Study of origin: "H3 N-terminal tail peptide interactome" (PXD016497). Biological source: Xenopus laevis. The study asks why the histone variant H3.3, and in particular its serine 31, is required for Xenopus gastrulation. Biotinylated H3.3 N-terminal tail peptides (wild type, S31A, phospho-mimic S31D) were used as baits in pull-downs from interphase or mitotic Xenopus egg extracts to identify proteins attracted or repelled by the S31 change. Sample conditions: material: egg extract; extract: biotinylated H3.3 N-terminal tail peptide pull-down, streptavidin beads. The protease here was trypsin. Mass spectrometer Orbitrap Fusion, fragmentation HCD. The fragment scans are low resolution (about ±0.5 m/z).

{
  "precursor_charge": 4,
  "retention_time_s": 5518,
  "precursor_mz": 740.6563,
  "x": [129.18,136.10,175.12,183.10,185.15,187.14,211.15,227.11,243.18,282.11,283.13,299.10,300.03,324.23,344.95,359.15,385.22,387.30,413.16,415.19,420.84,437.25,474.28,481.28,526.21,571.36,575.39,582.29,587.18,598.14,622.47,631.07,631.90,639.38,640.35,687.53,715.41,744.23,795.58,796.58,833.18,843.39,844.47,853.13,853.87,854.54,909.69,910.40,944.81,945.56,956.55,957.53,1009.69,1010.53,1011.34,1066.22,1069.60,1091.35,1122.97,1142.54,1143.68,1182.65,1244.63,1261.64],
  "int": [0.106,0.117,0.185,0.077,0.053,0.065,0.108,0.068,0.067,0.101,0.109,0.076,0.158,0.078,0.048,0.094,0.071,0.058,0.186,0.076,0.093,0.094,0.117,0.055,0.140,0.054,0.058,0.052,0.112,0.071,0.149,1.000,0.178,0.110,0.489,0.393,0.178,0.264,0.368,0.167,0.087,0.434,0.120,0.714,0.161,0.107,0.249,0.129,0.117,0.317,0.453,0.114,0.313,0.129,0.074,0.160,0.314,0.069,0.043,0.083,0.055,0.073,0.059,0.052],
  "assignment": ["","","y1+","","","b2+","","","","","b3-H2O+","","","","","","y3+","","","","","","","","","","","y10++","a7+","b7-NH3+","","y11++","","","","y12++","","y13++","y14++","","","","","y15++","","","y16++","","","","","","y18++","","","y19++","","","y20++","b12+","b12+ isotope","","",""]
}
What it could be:
1. EGNASGVTLLEALDCIIPPQRPTAKPLR 99%
Modified residues: none | Chemical formula: C129H219N37O40S | Theoretical neutral mass: 2958.5961 Da | Error: +0.0 ppm | Intensity explained: 41% | Bonds covered: 13 of 27 | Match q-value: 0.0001 | Species: Xenopus laevis | Precursor neutral mass: 2958.596 Da